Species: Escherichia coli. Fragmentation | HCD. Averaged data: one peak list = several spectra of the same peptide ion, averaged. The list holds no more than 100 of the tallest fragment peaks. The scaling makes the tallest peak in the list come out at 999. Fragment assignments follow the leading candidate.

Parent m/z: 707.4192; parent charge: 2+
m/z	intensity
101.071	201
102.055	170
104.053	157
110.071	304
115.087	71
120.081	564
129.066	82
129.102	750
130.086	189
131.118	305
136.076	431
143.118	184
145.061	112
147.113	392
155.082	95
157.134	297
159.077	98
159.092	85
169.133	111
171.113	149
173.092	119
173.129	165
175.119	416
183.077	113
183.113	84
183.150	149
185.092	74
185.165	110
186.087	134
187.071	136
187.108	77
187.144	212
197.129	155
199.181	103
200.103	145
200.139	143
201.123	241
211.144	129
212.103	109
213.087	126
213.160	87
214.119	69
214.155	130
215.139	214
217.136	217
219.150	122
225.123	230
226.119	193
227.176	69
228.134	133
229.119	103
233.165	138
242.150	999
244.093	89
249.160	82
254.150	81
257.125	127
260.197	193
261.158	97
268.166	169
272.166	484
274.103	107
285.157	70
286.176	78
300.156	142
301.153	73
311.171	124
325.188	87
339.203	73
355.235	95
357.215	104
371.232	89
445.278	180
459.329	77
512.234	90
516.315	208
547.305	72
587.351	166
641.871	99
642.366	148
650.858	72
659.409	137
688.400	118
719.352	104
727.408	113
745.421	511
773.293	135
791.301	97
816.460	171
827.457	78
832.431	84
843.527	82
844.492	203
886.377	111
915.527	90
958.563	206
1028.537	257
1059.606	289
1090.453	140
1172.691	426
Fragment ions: 147.11 y1, 459.33 y4, 659.41 y6, 843.53 y8, 958.56 y9, 1059.61 y10, 1172.69 y11, 242.15 b2, 355.24 b3, 129.10 y1-H2O, 130.09 y1-NH3, 641.87 y12-H2O++, 225.12 b2-NH3, 214.16 a2, 300.16 int. DAI, 101.07 imm(Q), 102.06 imm(E), 642.37 y12-H2O++ isotope
Peptide call: IQLTDAIAELAKK (confident)
Chemical formula: C63H112N16O20
Share of listed intensity explained: 28%
Protein's organism: Escherichia coli
Residues the ladder does not order: I1-Q2, A6-I7, A8-E9, L10-K12